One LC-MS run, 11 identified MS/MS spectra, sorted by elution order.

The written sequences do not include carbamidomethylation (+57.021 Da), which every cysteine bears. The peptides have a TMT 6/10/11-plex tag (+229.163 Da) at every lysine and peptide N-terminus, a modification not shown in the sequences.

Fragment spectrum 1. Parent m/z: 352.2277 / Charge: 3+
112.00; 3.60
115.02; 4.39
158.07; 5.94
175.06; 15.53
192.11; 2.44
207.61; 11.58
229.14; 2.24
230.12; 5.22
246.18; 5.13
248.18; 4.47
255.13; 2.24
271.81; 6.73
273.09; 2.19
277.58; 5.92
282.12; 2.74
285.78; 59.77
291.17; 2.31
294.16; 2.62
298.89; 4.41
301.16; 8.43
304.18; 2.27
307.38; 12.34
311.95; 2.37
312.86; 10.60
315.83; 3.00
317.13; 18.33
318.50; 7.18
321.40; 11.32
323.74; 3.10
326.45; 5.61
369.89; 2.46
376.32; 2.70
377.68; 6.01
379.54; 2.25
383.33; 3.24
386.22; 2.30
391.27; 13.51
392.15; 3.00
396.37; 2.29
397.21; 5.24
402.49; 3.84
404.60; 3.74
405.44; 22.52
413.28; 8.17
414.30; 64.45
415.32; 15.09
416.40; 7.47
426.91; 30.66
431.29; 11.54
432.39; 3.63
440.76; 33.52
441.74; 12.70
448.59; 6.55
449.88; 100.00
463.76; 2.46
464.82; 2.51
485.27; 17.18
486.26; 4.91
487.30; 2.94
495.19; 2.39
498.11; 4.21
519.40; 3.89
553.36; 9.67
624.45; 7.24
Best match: ALRAPAAR (0.99)
Mods: only the fixed ones
Monoisotopic mass: 1053.6610 Da
Backbone bonds with an ion: 6 of 7
Measured neutral mass: 1053.661 Da
Peak labels:
- 158.07: y1-NH3
- 175.06: y1
- 207.61: y4++
- 229.14: y2-NH3
- 246.18: y2
- 285.78: b3++
- 301.16: b1
- 317.13: y3
- 321.40: y6++ or b4++
- 377.68: y7++
- 386.22: a2
- 405.44: b6++
- 414.30: b2 or y4
- 440.76: b7++
- 485.27: y5
- 486.26: y5 M+1
- 553.36: b3-NH3

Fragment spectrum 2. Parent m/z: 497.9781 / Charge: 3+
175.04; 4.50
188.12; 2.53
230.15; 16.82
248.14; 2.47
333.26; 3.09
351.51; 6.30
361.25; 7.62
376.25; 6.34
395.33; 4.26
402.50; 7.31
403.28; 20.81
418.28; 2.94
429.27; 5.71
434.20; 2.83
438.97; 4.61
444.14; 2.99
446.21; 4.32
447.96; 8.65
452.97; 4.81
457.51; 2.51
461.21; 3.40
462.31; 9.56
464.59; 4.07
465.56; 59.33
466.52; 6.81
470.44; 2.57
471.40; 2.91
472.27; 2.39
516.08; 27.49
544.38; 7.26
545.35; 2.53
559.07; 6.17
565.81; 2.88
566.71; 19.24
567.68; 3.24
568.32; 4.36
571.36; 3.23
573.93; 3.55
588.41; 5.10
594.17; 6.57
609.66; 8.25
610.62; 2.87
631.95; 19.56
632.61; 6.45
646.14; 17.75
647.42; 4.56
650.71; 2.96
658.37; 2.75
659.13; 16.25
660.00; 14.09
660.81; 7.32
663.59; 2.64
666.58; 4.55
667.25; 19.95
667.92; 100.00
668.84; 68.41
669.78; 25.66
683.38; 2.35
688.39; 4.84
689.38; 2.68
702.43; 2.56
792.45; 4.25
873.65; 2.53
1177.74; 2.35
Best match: MTPEAKK (0.90)
Mods: only the fixed ones
Monoisotopic mass: 1490.9099 Da
Backbone bonds with an ion: 4 of 6
Measured neutral mass: 1490.912 Da
Peak labels:
- 333.26: a1
- 361.25: b1
- 376.25: y1
- 403.28: y3++
- 434.20: a2
- 462.31: b2
- 516.08: y5++
- 566.71: y6++
- 688.39: b4
- 689.38: b4 M+1

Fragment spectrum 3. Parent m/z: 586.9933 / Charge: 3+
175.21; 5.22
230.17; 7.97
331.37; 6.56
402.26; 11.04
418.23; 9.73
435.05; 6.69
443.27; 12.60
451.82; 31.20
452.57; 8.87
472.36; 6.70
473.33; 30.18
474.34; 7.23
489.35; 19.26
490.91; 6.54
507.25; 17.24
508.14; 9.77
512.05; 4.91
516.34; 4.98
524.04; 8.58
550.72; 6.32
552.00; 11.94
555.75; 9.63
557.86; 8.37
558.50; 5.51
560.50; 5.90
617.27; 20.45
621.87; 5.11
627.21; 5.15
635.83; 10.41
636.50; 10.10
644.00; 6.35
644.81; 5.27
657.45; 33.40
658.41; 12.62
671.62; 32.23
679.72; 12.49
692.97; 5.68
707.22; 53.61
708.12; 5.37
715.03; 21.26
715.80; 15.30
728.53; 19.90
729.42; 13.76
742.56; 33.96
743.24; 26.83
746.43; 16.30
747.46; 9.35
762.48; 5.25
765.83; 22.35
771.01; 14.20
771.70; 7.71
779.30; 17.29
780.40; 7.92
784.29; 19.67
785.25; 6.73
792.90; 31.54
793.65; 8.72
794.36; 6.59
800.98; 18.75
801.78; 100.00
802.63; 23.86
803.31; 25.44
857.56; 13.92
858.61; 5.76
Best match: TAALAAEREQAAATR (0.99)
Mods: only the fixed ones
Monoisotopic mass: 1757.9587 Da
Backbone bonds with an ion: 13 of 14
Measured neutral mass: 1757.958 Da
Peak labels:
- 175.21: y1
- 331.37: b1
- 402.26: b2
- 418.23: y4
- 451.82: y8++
- 472.36: y5-NH3
- 473.33: b3
- 474.34: b3 M+1
- 489.35: y5
- 507.25: b8++ or y9-H2O++
- 516.34: y9++
- 552.00: y10++
- 617.27: y6
- 635.83: b10++
- 644.00: y12++
- 657.45: b5
- 658.41: b5 M+1
- 671.62: b11++
- 679.72: y13++
- 707.22: b12++
- 715.03: y14++
- 728.53: b6
- 742.56: b13++
- 746.43: y7
- 747.46: y7 M+1
- 792.90: b14++
- 857.56: b7
- 858.61: b7 M+1

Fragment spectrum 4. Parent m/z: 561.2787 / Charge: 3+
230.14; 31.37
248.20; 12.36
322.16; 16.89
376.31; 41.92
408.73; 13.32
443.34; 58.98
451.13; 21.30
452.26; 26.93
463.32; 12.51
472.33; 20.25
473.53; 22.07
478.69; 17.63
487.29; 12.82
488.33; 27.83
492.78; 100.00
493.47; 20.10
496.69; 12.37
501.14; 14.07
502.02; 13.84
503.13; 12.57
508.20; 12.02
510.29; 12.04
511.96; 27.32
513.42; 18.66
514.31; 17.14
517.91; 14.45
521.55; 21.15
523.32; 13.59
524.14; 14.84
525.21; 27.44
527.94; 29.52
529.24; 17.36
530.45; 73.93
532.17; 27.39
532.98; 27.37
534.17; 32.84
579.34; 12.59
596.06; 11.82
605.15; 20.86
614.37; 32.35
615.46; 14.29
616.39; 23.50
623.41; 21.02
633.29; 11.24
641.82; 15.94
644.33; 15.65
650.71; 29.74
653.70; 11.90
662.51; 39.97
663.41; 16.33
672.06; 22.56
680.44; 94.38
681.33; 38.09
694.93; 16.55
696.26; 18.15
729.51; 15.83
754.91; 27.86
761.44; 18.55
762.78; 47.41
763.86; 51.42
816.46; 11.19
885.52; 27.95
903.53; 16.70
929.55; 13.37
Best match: EAAEDASVGATEFR (0.99)
Mods: only the fixed ones
Monoisotopic mass: 1680.8158 Da
Backbone bonds with an ion: 8 of 13
Measured neutral mass: 1680.814 Da
Peak labels:
- 322.16: y2
- 443.34: b7-H2O++
- 451.13: y3
- 452.26: b7++
- 492.78: b8-H2O++
- 501.14: b3
- 530.45: b9++
- 616.39: b11++
- 623.41: y5
- 662.51: y13++
- 680.44: y6
- 681.33: y6 M+1
- 816.46: b6
- 903.53: b7

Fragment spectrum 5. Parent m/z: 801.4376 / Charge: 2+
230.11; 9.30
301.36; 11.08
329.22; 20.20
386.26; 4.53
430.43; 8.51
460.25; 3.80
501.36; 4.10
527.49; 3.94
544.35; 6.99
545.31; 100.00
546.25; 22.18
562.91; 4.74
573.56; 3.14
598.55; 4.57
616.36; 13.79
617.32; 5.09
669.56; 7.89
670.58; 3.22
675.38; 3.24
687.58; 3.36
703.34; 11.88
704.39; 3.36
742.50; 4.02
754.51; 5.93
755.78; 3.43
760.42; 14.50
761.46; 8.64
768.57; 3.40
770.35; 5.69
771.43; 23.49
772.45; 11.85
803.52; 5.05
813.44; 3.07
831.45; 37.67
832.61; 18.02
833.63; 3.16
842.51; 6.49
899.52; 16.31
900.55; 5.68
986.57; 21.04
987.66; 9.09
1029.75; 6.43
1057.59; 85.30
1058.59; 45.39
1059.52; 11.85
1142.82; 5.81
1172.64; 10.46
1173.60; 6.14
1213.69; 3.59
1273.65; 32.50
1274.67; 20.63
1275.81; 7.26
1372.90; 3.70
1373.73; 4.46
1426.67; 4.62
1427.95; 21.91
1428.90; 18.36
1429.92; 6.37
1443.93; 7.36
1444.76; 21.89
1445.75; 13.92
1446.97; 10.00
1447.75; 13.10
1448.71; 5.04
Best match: VTDASGAPTLAVDR (0.99)
Mods: only the fixed ones
Monoisotopic mass: 1600.8623 Da
Backbone bonds with an ion: 9 of 13
Measured neutral mass: 1600.861 Da
Peak labels:
- 301.36: a1
- 329.22: b1
- 386.26: y7++
- 430.43: b2
- 460.25: y4
- 545.31: b3
- 546.25: b3 M+1
- 616.36: b4
- 617.32: b4 M+1
- 675.38: a5
- 703.34: b5
- 704.39: b5 M+1
- 742.50: b6-H2O
- 754.51: y7-NH3
- 760.42: b6
- 761.46: b6 M+1
- 771.43: y7
- 772.45: y7 M+1
- 803.52: a7
- 813.44: b7-H2O
- 831.45: b7
- 832.61: b7 M+1
- 842.51: y8
- 899.52: y9
- 986.57: y10
- 987.66: y10 M+1
- 1057.59: y11
- 1058.59: y11 M+1
- 1172.64: y12
- 1173.60: y12 M+1
- 1213.69: b11
- 1273.65: y13
- 1274.67: y13 M+1

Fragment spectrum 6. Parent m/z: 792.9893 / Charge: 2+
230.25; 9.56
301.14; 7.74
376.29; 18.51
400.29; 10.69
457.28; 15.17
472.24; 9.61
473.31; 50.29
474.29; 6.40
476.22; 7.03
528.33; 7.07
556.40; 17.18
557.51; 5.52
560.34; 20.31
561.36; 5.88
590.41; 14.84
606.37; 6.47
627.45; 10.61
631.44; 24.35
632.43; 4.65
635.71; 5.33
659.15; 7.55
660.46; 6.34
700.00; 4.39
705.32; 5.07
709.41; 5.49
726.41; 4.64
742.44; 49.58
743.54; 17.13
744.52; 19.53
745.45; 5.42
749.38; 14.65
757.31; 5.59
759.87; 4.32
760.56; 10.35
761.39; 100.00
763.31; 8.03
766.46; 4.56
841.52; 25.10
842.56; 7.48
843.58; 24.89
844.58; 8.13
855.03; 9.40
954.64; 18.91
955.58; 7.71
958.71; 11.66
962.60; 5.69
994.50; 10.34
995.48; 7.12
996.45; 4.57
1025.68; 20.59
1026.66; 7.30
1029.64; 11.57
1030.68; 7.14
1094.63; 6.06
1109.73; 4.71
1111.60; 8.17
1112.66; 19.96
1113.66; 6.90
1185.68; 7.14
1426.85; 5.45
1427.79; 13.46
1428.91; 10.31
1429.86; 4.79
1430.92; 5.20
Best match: AVGVADVLASPK (0.99)
Mods: only the fixed ones
Monoisotopic mass: 1583.9652 Da
Backbone bonds with an ion: 11 of 11
Measured neutral mass: 1583.964 Da
Peak labels:
- 301.14: b1
- 376.29: y1
- 400.29: b2
- 457.28: b3
- 473.31: y2
- 474.29: y2 M+1
- 528.33: a4
- 556.40: b4
- 557.51: b4 M+1
- 560.34: y3
- 561.36: y3 M+1
- 627.45: b5
- 631.44: y4
- 632.43: y4 M+1
- 726.41: y5-H2O
- 742.44: b6
- 743.54: b6 M+1
- 744.52: y5
- 745.45: y5 M+1
- 841.52: b7
- 842.56: b7 M+1
- 843.58: y6
- 844.58: y6 M+1
- 954.64: b8
- 955.58: b8 M+1
- 958.71: y7
- 1025.68: b9
- 1026.66: b9 M+1
- 1029.64: y8
- 1030.68: y8 M+1
- 1094.63: b10-H2O
- 1111.60: y9-NH3
- 1112.66: b10
- 1113.66: b10 M+1
- 1185.68: y10

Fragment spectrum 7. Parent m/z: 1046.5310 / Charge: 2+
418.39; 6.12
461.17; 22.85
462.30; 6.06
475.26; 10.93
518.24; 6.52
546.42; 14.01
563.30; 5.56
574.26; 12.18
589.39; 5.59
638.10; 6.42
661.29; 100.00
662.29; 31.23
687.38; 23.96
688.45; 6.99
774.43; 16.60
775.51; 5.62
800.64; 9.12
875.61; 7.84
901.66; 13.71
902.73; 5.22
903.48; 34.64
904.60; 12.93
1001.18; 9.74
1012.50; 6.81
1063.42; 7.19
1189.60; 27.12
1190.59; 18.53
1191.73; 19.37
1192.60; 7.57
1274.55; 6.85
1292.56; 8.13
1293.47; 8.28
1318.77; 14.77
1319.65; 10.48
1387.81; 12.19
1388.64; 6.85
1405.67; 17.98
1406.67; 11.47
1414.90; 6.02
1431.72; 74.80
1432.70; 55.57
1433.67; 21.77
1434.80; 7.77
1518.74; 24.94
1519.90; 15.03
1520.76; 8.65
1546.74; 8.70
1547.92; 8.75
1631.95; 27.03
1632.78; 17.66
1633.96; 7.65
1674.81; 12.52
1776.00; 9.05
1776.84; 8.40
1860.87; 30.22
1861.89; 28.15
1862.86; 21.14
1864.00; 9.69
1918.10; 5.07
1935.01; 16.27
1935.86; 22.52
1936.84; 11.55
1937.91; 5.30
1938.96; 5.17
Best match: STGADLECQTLLIGGDGR (0.99)
Mods: only the fixed ones
Monoisotopic mass: 2091.0469 Da
Backbone bonds with an ion: 15 of 17
Measured neutral mass: 2091.047 Da
Peak labels:
- 418.39: b2
- 461.17: y5
- 462.30: y5 M+1
- 475.26: b3
- 518.24: a4
- 546.42: b4
- 574.26: y6
- 661.29: b5
- 662.29: b5 M+1
- 687.38: y7
- 688.45: y7 M+1
- 774.43: b6
- 775.51: b6 M+1
- 800.64: y15-H2O++ or y8
- 875.61: a7
- 901.66: y9
- 902.73: y9 M+1
- 903.48: b7
- 904.60: b7 M+1
- 1012.50: y10-NH3
- 1063.42: b8
- 1189.60: y11
- 1190.59: y11 M+1
- 1274.55: b10-H2O
- 1292.56: b10
- 1293.47: b10 M+1
- 1318.77: y12
- 1319.65: y12 M+1
- 1405.67: b11
- 1406.67: b11 M+1
- 1431.72: y13
- 1432.70: y13 M+1
- 1518.74: b12
- 1519.90: b12 M+1
- 1546.74: y14
- 1547.92: y14 M+1
- 1631.95: b13
- 1632.78: b13 M+1
- 1674.81: y16
- 1776.00: y17
- 1776.84: y17 M+1
- 1860.87: b16
- 1861.89: b16 M+1
- 1918.10: b17

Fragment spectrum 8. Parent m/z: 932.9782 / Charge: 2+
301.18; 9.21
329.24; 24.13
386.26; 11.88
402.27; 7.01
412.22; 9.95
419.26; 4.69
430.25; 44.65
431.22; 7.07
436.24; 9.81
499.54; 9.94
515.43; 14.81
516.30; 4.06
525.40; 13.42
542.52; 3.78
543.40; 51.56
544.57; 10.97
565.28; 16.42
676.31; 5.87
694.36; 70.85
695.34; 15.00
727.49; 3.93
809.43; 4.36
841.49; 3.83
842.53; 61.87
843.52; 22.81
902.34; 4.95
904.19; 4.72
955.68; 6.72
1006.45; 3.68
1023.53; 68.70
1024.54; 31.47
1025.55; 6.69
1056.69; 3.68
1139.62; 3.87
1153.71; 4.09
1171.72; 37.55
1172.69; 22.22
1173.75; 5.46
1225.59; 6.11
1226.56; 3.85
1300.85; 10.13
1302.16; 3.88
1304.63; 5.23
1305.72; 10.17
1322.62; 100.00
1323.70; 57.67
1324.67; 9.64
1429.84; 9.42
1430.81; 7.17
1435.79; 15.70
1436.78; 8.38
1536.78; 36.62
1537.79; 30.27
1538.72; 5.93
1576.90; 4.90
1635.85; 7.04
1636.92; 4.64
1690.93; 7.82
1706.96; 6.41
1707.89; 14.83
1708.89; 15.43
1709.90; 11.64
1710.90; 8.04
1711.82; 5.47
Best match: VTLPSDLTDEEFNR (0.99)
Mods: only the fixed ones
Monoisotopic mass: 1863.9417 Da
Backbone bonds with an ion: 13 of 13
Measured neutral mass: 1863.942 Da
Peak labels:
- 301.18: a1
- 329.24: b1
- 402.27: a2
- 412.22: b2-H2O
- 419.26: y3-NH3
- 430.25: b2
- 431.22: b2 M+1
- 436.24: y3
- 515.43: a3
- 525.40: b3-H2O
- 543.40: b3
- 544.57: b3 M+1
- 565.28: y4
- 676.31: y5-H2O
- 694.36: y5
- 695.34: y5 M+1
- 727.49: b5
- 809.43: y6
- 842.53: b6
- 843.52: b6 M+1
- 955.68: b7
- 1006.45: y8-NH3
- 1023.53: y8
- 1024.54: y8 M+1
- 1056.69: b8
- 1153.71: b9-H2O
- 1171.72: b9
- 1172.69: b9 M+1
- 1225.59: y10
- 1226.56: y10 M+1
- 1300.85: b10
- 1304.63: y11-H2O
- 1322.62: y11
- 1323.70: y11 M+1
- 1429.84: b11
- 1430.81: b11 M+1
- 1435.79: y12
- 1436.78: y12 M+1
- 1536.78: y13
- 1537.79: y13 M+1
- 1576.90: b12
- 1690.93: b13

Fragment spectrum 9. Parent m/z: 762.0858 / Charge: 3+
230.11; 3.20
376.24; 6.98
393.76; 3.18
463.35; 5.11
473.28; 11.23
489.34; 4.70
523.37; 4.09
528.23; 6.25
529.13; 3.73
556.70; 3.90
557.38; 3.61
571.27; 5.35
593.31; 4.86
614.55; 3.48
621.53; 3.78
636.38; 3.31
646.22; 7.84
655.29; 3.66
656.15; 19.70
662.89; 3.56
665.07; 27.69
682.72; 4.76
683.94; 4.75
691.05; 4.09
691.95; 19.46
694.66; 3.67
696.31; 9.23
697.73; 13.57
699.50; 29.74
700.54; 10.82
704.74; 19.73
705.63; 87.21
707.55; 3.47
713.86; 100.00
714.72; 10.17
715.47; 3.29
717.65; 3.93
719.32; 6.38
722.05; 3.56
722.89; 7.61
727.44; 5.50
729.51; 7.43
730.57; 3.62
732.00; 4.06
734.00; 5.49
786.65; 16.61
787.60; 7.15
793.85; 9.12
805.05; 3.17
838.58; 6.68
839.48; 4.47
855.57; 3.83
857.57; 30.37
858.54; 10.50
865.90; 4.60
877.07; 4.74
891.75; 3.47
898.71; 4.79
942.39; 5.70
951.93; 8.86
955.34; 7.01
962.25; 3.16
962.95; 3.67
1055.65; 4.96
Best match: DGAPEENLGDTVASPLLK (0.99)
Mods: only the fixed ones
Monoisotopic mass: 2283.2364 Da
Backbone bonds with an ion: 9 of 17
Measured neutral mass: 2283.236 Da
Peak labels:
- 376.24: y1
- 473.28: b3
- 489.34: y2
- 665.07: b11++
- 699.50: y4
- 700.54: y4 M+1
- 705.63: b12-H2O++
- 713.86: b12++
- 786.65: y5
- 787.60: y5 M+1
- 793.85: b14++ or y13++
- 857.57: y6
- 858.54: y6 M+1
- 942.39: b7
- 1055.65: b8

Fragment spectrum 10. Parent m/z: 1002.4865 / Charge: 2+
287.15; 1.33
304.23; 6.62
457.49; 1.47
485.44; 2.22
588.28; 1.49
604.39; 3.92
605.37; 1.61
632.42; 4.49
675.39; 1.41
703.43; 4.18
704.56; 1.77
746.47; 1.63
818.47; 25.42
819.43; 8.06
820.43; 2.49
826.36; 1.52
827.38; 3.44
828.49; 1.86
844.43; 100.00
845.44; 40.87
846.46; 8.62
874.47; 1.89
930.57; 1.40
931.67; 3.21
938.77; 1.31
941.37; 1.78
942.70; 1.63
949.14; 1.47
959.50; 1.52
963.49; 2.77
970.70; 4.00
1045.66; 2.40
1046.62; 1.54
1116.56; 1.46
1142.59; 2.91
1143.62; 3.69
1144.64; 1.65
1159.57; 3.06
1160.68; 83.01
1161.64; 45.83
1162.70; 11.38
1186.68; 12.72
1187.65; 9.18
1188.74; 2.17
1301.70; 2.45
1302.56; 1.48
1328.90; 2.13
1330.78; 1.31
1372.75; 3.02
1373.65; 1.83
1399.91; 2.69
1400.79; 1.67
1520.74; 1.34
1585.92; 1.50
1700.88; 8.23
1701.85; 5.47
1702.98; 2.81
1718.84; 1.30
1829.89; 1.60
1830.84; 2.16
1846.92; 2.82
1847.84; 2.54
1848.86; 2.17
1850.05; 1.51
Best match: GPTFADLNDPAAWDER (0.99)
Mods: only the fixed ones
Monoisotopic mass: 2002.9588 Da
Backbone bonds with an ion: 11 of 15
Measured neutral mass: 2002.958 Da
Peak labels:
- 304.23: y2
- 485.44: b3
- 604.39: a4
- 632.42: b4
- 703.43: b5
- 704.56: b5 M+1
- 818.47: b6
- 819.43: b6 M+1
- 827.38: y7-NH3
- 828.49: y7-NH3 M+1
- 844.43: y7
- 845.44: y7 M+1
- 931.67: b7
- 1045.66: b8
- 1046.62: b8 M+1
- 1142.59: b9-H2O
- 1143.62: b9-NH3
- 1144.64: b9-NH3 M+1
- 1160.68: b9
- 1161.64: b9 M+1
- 1186.68: y10
- 1187.65: y10 M+1
- 1301.70: y11
- 1302.56: y11 M+1
- 1328.90: b11
- 1372.75: y12
- 1373.65: y12 M+1
- 1399.91: b12
- 1400.79: b12 M+1
- 1700.88: b14
- 1701.85: b14 M+1
- 1829.89: b15
- 1830.84: b15 M+1

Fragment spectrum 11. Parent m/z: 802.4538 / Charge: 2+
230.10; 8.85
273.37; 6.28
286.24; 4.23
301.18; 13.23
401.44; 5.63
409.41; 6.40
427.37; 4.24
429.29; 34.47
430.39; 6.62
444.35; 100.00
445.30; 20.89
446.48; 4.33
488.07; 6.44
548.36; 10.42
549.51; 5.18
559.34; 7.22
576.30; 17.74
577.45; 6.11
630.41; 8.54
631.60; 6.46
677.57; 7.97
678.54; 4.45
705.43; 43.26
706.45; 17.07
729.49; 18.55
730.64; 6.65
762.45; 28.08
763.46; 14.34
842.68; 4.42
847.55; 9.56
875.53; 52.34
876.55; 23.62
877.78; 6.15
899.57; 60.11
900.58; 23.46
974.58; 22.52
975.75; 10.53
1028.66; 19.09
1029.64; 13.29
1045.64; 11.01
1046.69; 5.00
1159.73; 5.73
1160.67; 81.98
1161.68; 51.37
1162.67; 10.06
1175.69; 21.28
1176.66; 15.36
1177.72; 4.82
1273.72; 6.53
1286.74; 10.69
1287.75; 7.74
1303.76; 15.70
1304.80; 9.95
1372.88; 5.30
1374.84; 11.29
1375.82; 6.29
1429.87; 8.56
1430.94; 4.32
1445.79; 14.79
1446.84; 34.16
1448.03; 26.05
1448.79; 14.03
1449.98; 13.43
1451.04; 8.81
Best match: AQFEGIVADLVGR (0.99)
Mods: only the fixed ones
Monoisotopic mass: 1602.8932 Da
Backbone bonds with an ion: 12 of 12
Measured neutral mass: 1602.893 Da
Peak labels:
- 273.37: a1
- 301.18: b1
- 401.44: a2
- 427.37: y4-NH3
- 429.29: b2
- 430.39: b2 M+1
- 444.35: y4
- 445.30: y4 M+1
- 548.36: a3
- 576.30: b3
- 577.45: b3 M+1
- 630.41: y6
- 677.57: a4
- 705.43: b4
- 706.45: b4 M+1
- 729.49: y7
- 730.64: y7 M+1
- 762.45: b5
- 763.46: b5 M+1
- 842.68: y8
- 847.55: a6
- 875.53: b6
- 876.55: b6 M+1
- 899.57: y9
- 900.58: y9 M+1
- 974.58: b7
- 975.75: b7 M+1
- 1028.66: y10
- 1029.64: y10 M+1
- 1045.64: b8
- 1046.69: b8 M+1
- 1160.67: b9
- 1161.68: b9 M+1
- 1175.69: y11
- 1176.66: y11 M+1
- 1273.72: b10
- 1286.74: y12-NH3
- 1287.75: y12-NH3 M+1
- 1303.76: y12
- 1304.80: y12 M+1
- 1372.88: b11
- 1429.87: b12
- 1430.94: b12 M+1

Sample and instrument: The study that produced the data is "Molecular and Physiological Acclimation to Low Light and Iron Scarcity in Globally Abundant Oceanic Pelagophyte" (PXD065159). Sample from Pelagomonas calceolata. Protease for the digest: trypsin. The spectra come from LTQ Orbitrap Velos, and fragmentation was by CID. Fragments were measured at unit resolution, so match them within 0.5 m/z.